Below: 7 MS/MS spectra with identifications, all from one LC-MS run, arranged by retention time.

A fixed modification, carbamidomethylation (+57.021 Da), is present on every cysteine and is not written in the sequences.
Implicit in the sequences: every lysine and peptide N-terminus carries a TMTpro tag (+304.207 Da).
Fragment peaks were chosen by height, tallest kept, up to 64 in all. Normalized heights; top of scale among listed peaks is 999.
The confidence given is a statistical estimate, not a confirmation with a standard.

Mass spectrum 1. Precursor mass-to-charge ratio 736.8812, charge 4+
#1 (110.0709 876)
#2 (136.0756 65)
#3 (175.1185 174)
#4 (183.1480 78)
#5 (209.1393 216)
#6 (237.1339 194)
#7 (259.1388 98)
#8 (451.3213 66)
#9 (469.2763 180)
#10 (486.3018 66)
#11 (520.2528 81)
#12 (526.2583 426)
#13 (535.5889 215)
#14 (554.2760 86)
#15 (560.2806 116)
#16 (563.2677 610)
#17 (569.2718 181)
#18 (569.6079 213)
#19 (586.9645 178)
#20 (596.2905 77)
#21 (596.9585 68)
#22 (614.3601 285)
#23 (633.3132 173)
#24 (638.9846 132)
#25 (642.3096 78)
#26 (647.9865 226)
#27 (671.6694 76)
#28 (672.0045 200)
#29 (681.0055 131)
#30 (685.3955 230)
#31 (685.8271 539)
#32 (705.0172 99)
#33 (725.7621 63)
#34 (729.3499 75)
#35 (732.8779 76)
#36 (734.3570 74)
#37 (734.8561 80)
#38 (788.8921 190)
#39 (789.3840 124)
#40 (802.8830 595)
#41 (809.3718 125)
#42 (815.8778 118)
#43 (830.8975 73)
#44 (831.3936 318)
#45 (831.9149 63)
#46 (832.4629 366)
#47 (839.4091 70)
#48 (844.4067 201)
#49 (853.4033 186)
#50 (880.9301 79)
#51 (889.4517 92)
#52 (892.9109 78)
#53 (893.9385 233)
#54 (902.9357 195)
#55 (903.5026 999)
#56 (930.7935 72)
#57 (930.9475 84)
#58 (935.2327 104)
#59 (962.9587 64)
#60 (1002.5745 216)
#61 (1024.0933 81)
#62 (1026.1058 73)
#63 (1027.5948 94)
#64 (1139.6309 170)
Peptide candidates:
* CTYRPAMEGPHTVHVAFAGAPITR picked at isotope +1, probability 0.99
Mods: only the fixed ones
Protein: Filamin-C (FLNC, Q14315)
Location: 438-461
Matched peaks: 110.0709 imm. H, 136.0756 imm. Y, 175.1185 y1, 209.1393 int(VH-CO), 237.1339 int(VH), 259.1388 y2-NH3, 469.2763 y4-NH3, 486.3018 y4, 535.5889 b11+++, 569.2718 b12+++, 569.6079 b12+++ 13C, 614.3601 y6, 647.9865 b14+++, 681.0055 b15+++, 685.3955 y7, 685.8271 b9++, 729.3499 b3, 734.3570 b10++, 734.8561 b10++ 13C, 802.8830 b11++, 832.4629 y8, 844.4067 b12-H2O++, 853.4033 b12++, 893.9385 b13-H2O++, 902.9357 b13++, 903.5026 y9, 962.9587 b14-NH3++, 1002.5745 y10, 1139.6309 y11

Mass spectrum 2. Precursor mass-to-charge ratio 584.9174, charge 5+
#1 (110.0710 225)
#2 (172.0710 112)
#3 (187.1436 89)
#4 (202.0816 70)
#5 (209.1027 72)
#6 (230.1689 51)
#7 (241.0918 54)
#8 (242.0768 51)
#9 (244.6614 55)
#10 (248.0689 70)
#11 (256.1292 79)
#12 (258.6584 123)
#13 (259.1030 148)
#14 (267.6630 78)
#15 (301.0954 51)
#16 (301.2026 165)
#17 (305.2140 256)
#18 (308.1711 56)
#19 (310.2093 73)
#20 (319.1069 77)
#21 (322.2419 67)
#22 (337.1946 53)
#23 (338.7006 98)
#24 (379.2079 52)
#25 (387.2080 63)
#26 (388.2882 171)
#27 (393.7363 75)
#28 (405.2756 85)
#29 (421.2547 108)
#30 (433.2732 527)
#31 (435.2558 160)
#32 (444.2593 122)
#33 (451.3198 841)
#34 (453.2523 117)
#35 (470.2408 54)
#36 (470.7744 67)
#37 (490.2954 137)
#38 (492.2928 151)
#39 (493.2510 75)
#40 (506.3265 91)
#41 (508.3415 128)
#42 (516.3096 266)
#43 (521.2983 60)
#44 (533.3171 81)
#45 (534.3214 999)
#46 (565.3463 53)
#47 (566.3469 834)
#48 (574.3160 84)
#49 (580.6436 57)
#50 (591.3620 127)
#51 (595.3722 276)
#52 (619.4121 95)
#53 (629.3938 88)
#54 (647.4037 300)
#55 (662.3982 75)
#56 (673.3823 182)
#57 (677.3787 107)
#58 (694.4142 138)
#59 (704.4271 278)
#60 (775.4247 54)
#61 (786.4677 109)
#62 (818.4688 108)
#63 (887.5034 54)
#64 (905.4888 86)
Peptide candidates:
* QTIGNSCGTIGLIHAVANNQDK picked at isotope +1, probability 0.90
Mods: only the fixed ones
Protein: Ubiquitin carboxyl-terminal hydrolase isozyme L1 (UCHL1, P09936)
Location: 84-105
Matched peaks: 110.0710 imm. H, 172.0710 int(GN), 202.0816 int(NS), 209.1027 int(HA), 241.0918 int(GNS-H2O), 248.0689 int(SC), 259.1030 int(GNS), 301.0954 int(CGT-H2O), 305.2140 cleaved tag, 308.1711 int(HAV), 319.1069 int(CGT), 338.7006 y3-H2O++, 379.2079 int(HAVA), 405.2756 a1, 421.2547 int(GLIH), 433.2732 b1, 451.3198 y1, 506.3265 a2, 516.3096 b2-H2O, 534.3214 b2, 566.3469 y2, 619.4121 a3, 629.3938 b3-H2O, 647.4037 b3, 677.3787 y3-NH3, 704.4271 b4, 818.4688 b5

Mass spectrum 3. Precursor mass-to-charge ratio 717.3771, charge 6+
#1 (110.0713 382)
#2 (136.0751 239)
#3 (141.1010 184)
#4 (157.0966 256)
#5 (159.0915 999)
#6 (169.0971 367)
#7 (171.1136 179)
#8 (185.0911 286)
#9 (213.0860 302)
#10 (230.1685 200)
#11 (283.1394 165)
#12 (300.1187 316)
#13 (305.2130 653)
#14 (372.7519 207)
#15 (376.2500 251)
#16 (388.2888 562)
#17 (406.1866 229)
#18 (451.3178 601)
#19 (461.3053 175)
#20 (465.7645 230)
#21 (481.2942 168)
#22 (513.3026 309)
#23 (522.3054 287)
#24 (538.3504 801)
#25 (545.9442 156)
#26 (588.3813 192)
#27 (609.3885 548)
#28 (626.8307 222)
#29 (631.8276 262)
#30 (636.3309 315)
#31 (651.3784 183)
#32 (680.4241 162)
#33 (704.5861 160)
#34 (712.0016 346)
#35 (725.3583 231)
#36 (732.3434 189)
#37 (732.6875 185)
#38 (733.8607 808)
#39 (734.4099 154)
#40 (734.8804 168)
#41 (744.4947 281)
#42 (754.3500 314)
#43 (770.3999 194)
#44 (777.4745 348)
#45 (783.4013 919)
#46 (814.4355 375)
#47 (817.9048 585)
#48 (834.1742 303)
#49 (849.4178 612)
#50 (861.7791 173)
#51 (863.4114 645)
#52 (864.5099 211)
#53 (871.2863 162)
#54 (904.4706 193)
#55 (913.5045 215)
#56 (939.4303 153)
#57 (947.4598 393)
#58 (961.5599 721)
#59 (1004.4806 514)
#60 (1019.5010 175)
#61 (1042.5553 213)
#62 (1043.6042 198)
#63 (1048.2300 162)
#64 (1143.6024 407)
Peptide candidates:
* AFQYVETHGEVCPANWTPDSPTIKPSPAASK picked at isotope +1, probability 0.99
Mods: only the fixed ones
Protein: Thioredoxin-dependent peroxide reductase, mitochondrial (PRDX3, P30048)
Location: 218-248
Matched peaks: 110.0713 imm. H, 136.0751 imm. Y, 141.1010 int(PA-CO), 157.0966 int(SP-CO), 159.0915 imm. W, 169.0971 int(PA), 185.0911 int(SP), 213.0860 int(PD), 283.1394 int(PAN), 300.1187 int(PDS), 305.2130 cleaved tag, 376.2500 b1, 451.3178 y1, 538.3504 y2, 609.3885 y3, 631.8276 b8-H2O++, 651.3784 b3, 680.4241 y4, 725.3583 b10-NH3++, 733.8607 b10++, 744.4947 int(PTIK), 777.4745 y5, 783.4013 b11++, 814.4355 b4, 863.4114 b12++, 864.5099 y6, 913.5045 b5, 947.4598 b14++, 961.5599 y7, 1004.4806 b15++, 1042.5553 b6, 1143.6024 b7

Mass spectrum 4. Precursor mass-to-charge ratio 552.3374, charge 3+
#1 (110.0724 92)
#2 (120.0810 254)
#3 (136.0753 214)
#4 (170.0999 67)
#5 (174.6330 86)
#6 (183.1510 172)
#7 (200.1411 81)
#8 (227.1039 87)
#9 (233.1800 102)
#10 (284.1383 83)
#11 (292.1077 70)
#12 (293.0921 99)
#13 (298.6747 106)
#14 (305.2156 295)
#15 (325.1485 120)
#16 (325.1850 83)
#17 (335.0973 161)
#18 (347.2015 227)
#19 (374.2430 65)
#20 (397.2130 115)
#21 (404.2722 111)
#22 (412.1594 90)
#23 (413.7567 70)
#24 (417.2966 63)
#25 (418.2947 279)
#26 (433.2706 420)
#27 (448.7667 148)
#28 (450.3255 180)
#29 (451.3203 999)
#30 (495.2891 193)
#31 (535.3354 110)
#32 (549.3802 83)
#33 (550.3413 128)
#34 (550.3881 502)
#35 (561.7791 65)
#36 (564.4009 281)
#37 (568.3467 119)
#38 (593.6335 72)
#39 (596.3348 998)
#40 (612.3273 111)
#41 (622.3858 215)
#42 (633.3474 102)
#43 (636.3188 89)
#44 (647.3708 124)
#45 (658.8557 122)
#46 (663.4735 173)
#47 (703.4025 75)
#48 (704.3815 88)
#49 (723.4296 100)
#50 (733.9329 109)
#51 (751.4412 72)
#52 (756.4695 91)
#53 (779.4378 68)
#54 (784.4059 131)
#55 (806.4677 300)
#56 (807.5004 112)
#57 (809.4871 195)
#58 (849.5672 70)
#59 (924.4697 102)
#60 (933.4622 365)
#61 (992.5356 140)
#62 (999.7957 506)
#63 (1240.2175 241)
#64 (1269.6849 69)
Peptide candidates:
* QYPIADLVK, probability 0.99
Mods: only the fixed ones
Protein: NAD(P) transhydrogenase, mitochondrial (NNT, Q13423)
Location: 941-949
Matched peaks: 136.0753 imm. Y, 305.2156 cleaved tag, 433.2706 b1, 451.3203 y1, 550.3881 y2, 568.3467 a2, 596.3348 b2, 663.4735 y3, 806.4677 b4, 992.5356 b6

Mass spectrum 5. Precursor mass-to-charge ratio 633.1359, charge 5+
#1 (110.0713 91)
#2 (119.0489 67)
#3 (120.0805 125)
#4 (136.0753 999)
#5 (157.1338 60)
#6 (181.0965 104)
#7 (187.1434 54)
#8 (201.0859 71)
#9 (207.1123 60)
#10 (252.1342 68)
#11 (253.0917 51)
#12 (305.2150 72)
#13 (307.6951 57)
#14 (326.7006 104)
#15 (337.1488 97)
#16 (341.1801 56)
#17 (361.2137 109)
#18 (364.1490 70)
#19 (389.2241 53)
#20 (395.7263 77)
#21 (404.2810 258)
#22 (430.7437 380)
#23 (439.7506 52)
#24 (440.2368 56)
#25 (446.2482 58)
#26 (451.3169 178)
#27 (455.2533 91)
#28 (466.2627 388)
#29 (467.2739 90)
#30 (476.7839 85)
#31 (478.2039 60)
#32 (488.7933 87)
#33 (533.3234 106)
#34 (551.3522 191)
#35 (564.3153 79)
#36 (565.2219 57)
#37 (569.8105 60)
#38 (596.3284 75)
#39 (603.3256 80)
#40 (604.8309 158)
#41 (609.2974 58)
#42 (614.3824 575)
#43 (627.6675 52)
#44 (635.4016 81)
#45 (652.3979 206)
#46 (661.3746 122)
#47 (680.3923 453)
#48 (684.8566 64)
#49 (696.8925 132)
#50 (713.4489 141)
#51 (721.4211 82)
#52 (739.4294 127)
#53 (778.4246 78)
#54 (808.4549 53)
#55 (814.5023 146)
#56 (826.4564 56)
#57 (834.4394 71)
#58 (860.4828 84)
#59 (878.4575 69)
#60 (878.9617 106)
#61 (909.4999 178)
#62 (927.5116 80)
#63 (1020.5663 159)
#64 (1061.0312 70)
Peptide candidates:
* VFTSSTISGGYAEYALAADHTVYK picked at isotope +2, probability 0.99
Mods: only the fixed ones
Protein: Quinone oxidoreductase (CRYZ, Q08257)
Location: 93-116
Matched peaks: 110.0713 imm. H, 120.0805 imm. F, 136.0753 imm. Y, 201.0859 int(AE), 253.0917 int(DH), 305.2150 cleaved tag, 307.6951 y2++, 364.1490 int(YAE), 404.2810 b1, 451.3169 y1, 467.2739 y5-H2O++, 551.3522 b2, 604.8309 y8++, 614.3824 y2, 652.3979 b3, 661.3746 y9++, 696.8925 y10++, 713.4489 y3, 721.4211 b4-H2O, 739.4294 b4, 778.4246 y11++, 808.4549 b5-H2O, 814.5023 y4, 826.4564 b5, 834.4394 y12-NH3++, 878.4575 y13++, 878.9617 y13++ 13C, 909.4999 b6-H2O, 927.5116 b6

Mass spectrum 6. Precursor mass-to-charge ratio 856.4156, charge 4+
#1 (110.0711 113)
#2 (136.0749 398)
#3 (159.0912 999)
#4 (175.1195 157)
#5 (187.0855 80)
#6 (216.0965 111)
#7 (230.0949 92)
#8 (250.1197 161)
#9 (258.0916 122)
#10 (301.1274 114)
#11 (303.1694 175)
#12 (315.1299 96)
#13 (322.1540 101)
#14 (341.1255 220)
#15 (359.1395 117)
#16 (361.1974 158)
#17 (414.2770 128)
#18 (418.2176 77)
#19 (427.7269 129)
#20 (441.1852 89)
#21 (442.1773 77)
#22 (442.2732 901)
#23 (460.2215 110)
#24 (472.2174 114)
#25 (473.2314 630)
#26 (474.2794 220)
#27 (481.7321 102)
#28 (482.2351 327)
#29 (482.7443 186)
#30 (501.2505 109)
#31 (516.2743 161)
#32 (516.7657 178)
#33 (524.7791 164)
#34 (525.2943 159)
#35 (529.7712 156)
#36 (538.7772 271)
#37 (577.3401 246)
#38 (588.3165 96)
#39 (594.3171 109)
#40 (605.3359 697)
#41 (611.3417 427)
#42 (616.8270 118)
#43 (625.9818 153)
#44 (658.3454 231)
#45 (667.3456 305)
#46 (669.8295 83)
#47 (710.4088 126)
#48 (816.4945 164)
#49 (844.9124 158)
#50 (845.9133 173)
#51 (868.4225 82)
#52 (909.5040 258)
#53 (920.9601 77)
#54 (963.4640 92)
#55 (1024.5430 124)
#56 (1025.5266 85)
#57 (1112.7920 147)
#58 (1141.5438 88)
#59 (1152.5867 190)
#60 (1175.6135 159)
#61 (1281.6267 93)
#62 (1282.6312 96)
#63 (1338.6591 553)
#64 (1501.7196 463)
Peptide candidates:
* HYPCTLVGTWNTWYGEQDQAVHLWR picked at isotope +1, probability 0.85
* HYPCTLVGTWN(deam)TWYGEQDQAVHLWR, probability 0.15
Mods: only the fixed ones
Protein: Protein NipSnap homolog 2 (NIPSNAP2, O75323)
Location: 105-129
Matched peaks for the first candidate: 110.0711 imm. H, 136.0749 imm. Y, 159.0912 imm. W, 175.1195 y1, 216.0965 int(NT), 230.0949 int(PC-CO), 258.0916 int(PC), 301.1274 int(WN), 303.1694 b2++, 315.1299 int(GEQ), 341.1255 int(PCT-H2O), 359.1395 int(PCT), 361.1974 y2, 414.2770 a1, 442.2732 b1, 473.2314 b5-H2O++, 474.2794 y3, 482.2351 b5++, 501.2505 y12+++, 529.7712 b6-H2O++, 538.7772 b6++, 577.3401 a2, 588.3165 b7++, 594.3171 y4-NH3, 605.3359 b2, 611.3417 y4, 616.8270 b8++, 658.3454 b9-H2O++, 667.3456 b9++, 669.8295 y11++, 710.4088 y5, 909.5040 y7, 963.4640 b5, 1024.5430 y8, 1152.5867 y9, 1175.6135 b7, 1281.6267 y10, 1282.6312 y10 13C, 1338.6591 y11, 1501.7196 y12

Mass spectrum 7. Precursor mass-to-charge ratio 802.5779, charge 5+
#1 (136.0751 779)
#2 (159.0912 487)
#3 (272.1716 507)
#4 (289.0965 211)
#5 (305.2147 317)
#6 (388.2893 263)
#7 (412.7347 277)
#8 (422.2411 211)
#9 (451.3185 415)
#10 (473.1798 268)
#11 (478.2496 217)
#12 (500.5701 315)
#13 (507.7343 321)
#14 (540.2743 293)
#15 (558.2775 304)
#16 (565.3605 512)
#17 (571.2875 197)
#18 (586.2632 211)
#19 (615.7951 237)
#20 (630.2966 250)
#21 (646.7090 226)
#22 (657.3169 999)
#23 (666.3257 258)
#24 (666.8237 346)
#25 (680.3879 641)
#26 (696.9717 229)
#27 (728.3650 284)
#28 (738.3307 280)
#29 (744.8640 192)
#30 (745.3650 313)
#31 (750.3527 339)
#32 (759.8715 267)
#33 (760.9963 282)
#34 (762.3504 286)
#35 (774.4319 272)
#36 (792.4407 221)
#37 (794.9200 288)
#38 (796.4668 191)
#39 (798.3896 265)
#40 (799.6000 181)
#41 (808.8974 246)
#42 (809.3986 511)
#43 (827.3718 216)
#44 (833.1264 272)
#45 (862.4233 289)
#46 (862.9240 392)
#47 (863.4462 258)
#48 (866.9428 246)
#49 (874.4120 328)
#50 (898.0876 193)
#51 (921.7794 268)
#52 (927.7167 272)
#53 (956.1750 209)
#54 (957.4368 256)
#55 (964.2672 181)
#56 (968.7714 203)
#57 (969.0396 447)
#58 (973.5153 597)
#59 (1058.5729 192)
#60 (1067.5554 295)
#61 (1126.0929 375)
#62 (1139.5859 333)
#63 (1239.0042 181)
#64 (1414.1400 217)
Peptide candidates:
* EHAVTMPCTWVMACAYAPSGCAIACGGLDNK picked at isotope +2, probability 0.90
Mods: only the fixed ones
Protein: Guanine nucleotide-binding protein subunit beta-5 (GNB5, O14775)
Location: 140-170
Matched peaks: 136.0751 imm. Y, 159.0912 imm. W, 289.0965 int(GCA), 305.2147 cleaved tag, 412.7347 b5-H2O++, 451.3185 y1, 473.1798 int(PSGCA), 478.2496 b6-H2O++, 565.3605 y2, 586.2632 int(PSGCAI), 615.7951 b8++, 657.3169 b9-H2O++, 666.3257 b9++, 666.8237 b9++ 13C, 680.3879 y3, 750.3527 b10-H2O++, 808.8974 b11++, 809.3986 b11++ 13C, 862.4233 y14++, 862.9240 y14++ 13C, 874.4120 b12++, 973.5153 b6, 1067.5554 y7

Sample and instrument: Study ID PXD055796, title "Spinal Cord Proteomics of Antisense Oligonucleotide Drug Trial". The analysed material came from Homo sapiens. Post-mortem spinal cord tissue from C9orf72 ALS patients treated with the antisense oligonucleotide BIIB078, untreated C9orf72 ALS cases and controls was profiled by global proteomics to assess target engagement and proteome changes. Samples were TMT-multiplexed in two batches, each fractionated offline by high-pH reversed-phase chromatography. Sample conditions: run type: fraction series; material: spinal cord tissue; extract: high-pH reversed-phase peptide fraction; fraction: 05. Cleavage enzyme: trypsin. How were the spectra acquired? On Orbitrap Astral, using HCD.